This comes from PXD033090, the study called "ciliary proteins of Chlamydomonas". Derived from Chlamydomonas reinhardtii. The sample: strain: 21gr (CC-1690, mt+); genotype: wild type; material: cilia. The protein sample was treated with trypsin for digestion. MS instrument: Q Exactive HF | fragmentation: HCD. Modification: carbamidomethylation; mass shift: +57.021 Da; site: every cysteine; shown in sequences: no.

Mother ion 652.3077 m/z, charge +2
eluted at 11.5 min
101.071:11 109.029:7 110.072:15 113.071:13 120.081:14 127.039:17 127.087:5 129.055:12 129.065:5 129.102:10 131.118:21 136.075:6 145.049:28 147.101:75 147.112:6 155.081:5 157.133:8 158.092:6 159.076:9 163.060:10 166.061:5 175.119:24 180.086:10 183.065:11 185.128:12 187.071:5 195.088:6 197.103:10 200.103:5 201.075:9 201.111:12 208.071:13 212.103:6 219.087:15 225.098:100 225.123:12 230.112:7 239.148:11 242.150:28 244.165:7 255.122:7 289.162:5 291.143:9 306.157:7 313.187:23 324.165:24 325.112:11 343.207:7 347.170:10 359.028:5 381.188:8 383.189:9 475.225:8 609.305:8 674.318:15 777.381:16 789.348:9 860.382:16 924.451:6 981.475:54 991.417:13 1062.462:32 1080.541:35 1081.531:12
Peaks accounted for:
101.071	imm(Q)
158.092	y(1)-NH3
175.119	y(1)
225.123	b(2)-NH3
242.150	b(2)
289.162	y(2)
313.187	b(3)
475.225	y(4)
674.318	y(6)
789.348	y(7)
860.382	y(8)
991.417	y(9)
1062.462	y(10)
Rank 1: LQAMADAQGENR
Assignment confidence: 99%
PTMs: none
Intensity explained: 21%
Cleavages seen: 8 of 11
From protein: Trichohyalin-plectin-homology domain-containing protein (CHLRE_02g073500v5, A0A2K3DZY8)
Position in protein: 337-348
Observed mass: 1302.601 Da
Probably co-isolated: SHVGFGSSVASNR (2+, m/z 652.82): b(2) 225.098, b(3) 324.165, b(4) 381.188, y(8) 777.381, y(9) 924.451, y(10) 981.475, y(11) 1080.541